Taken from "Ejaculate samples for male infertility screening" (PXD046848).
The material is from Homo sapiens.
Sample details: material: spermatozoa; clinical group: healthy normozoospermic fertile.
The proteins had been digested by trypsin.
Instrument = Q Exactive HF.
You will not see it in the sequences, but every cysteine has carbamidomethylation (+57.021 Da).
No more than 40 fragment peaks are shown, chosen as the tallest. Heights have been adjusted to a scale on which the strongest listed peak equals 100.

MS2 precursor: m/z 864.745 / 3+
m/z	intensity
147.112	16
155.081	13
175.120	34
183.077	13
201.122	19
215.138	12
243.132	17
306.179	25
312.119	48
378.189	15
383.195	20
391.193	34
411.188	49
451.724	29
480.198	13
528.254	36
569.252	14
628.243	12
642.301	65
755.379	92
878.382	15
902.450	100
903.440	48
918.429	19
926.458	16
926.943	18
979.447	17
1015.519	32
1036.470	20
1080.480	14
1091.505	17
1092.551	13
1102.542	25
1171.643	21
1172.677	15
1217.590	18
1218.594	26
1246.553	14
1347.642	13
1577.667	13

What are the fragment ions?
- y_1 +R, 175.120
- y_3 +SE, 391.193
- y_4 +H, 528.254
- y_5 +N, 642.301
- y_6 +L, 755.379
- y_6 2+, 378.189
- y_7 +F, 902.450
- y_7 2+, 451.724
- y_8 +L, 1015.519
- y_10 +DS, 1217.590
- y_16 2+, 926.458
- y_19 2+ +CGI, 1091.505
- b_2 +(-17.03)-QA, 183.077
- b_3 +E, 312.119
- b_4 +V, 411.188
- b_6 +CG, 628.243
- b_8 +IH, 878.382
- b_9 +T, 979.447
- b_10 +G, 1036.470
- b_15, 1577.667
- a_2, 155.081
- a_4, 383.195
- internal SL, 201.122
- internal LE-CO, 215.138
- internal LE, 243.132
- y_10 iso1, 1218.594

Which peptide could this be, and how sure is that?
(-17.03)-QAEVCGIHTGPLEDSLFLNHSER
Reliability: 99%
Other candidates: none